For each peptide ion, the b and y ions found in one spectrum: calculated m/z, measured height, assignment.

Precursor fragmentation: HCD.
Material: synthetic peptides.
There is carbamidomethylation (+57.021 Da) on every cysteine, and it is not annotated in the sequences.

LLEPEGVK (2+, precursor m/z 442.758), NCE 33
<peaks>
* 147.113/355 [y1]
* 227.175/490 [b2]
* 246.181/60 [y2]
* 303.203/262 [y3]
* 356.218/61 [b3]
* 432.245/58 [y4]
* 529.298/1000 [y5]
* 658.341/767 [y6]
* 771.425/507 [y7]
</peaks>

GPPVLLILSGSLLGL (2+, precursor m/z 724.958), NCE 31
<peaks>
* 132.102/579 [y1]
* 155.081/214 [b2]
* 189.123/956 [y2]
* 252.134/215 [b3]
* 302.207/250 [y3]
* 351.203/313 [b4]
* 464.287/572 [b5]
* 577.371/1000 [b6]
* 646.377/220 [y7]
* 690.455/876 [b7]
* 759.461/245 [y8]
* 803.539/295 [b8]
* 872.545/228 [y9]
* 1034.625/278 [b11]
</peaks>

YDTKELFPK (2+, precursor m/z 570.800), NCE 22
<peaks>
* 147.113/62 [y1]
* 244.166/419 [y2]
* 279.098/162 [b2]
* 380.145/37 [b3]
* 391.234/81 [y3]
* 431.755/1000 [y7^2]
* 489.269/173 [y8^2]
* 504.318/68 [y4]
* 633.361/106 [y5]
* 637.283/58 [b5]
* 750.367/77 [b6]
* 761.456/63 [y6]
* 862.503/173 [y7]
* 897.435/349 [b7]
* 977.530/64 [y8]
* 994.488/40 [b8]
</peaks>

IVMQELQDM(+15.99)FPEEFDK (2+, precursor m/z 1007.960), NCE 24
<peaks>
* 147.113/82 [y1]
* 213.160/333 [b2]
* 262.140/263 [y2]
* 344.200/76 [b3]
* 409.208/341 [y3]
* 472.259/139 [b4]
* 538.251/153 [y4]
* 601.301/381 [b5]
* 651.271/19 [y10^2]
* 667.293/61 [y5]
* 707.813/20 [y11^2]
* 714.385/202 [b6]
* 764.346/1000 [y6]
* 772.335/11 [y12^2]
* 836.364/161 [y13^2]
* 842.444/177 [b7]
* 901.884/417 [y14^2]
* 911.415/292 [y7]
* 951.418/27 [y15^2]
* 957.471/111 [b8]
* 1058.450/157 [y8]
* 1104.506/120 [b9]
* 1173.477/397 [y9]
* 1251.575/235 [b10]
* 1301.535/336 [y10]
* 1414.620/225 [y11]
* 1543.662/129 [y12]
* 1606.713/23 [b13]
* 1671.721/20 [y13]
* 1802.761/17 [y14]
</peaks>

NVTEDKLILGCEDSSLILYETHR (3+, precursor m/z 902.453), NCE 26
<peaks>
* 175.119/162 [y1]
* 214.119/369 [b2]
* 413.226/212 [y3]
* 542.268/365 [y4]
* 566.311/99 [y9^2]
* 705.331/981 [y5]
* 787.872/115 [b14^2]
* 800.415/268 [b7]
* 818.416/1000 [y6]
* 840.388/243 [y14^2]
* 887.930/145 [b16^2]
* 913.499/389 [b8]
* 931.500/782 [y7]
* 944.472/159 [b17^2]
* 953.472/261 [y16^2]
* 1026.583/454 [b9]
* 1044.584/213 [y8]
* 1131.575/227 [y19^2]
* 1131.616/227 [y9]
* 1218.648/163 [y10]
* 1243.635/105 [b11]
* 1246.620/220 [y21^2]
</peaks>

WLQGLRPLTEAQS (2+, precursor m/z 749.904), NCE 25
<peaks>
* 106.050/14 [y1]
* 234.108/539 [y2]
* 300.171/614 [b2]
* 305.146/204 [y3]
* 428.229/323 [b3]
* 434.188/86 [y4]
* 482.790/3 [b8^2]
* 485.251/63 [b4]
* 533.314/37 [b9^2]
* 535.236/95 [y5]
* 597.835/315 [b10^2]
* 598.335/285 [b5]
* 600.323/182 [y11^2]
* 633.354/637 [b11^2]
* 656.865/28 [y12^2]
* 697.383/1000 [b12^2]
* 745.373/387 [y7]
* 754.436/683 [b6]
* 851.489/6 [b7]
* 901.474/212 [y8]
* 964.573/230 [b8]
* 1014.558/57 [y9]
* 1065.620/204 [b9]
* 1071.579/425 [y10]
* 1194.663/387 [b10]
* 1199.638/485 [y11]
* 1265.700/671 [b11]
* 1312.722/55 [y12]
* 1393.759/6 [b12]
</peaks>

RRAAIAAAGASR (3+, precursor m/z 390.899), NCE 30
<peaks>
* 157.108/122 [b2^2]
* 175.119/709 [y1]
* 192.627/63 [b3^2]
* 228.146/203 [b4^2]
* 231.127/123 [y5^2]
* 262.151/121 [y2]
* 284.688/155 [b5^2]
* 320.206/284 [b6^2]
* 333.188/88 [y3]
* 355.725/448 [b7^2]
* 390.210/919 [y4]
* 419.754/477 [b9^2]
* 455.272/566 [b10^2]
* 461.247/1000 [y5]
* 498.789/302 [b11^2]
* 507.794/322 [y11^2]
* 532.284/721 [y6]
* 603.321/478 [y7]
* 710.442/82 [b7]
</peaks>

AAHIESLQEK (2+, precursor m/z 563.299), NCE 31
<peaks>
* 143.081/47 [b2]
* 147.113/286 [y1]
* 276.155/92 [y2]
* 280.140/503 [b3]
* 393.224/141 [b4]
* 404.214/46 [y3]
* 492.261/1000 [y8^2]
* 517.298/39 [y4]
* 522.267/103 [b5]
* 527.780/128 [y9^2]
* 604.330/110 [y5]
* 609.299/91 [b6]
* 722.383/82 [b7]
* 733.373/319 [y6]
* 846.457/379 [y7]
* 850.442/57 [b8]
* 979.484/47 [b9]
</peaks>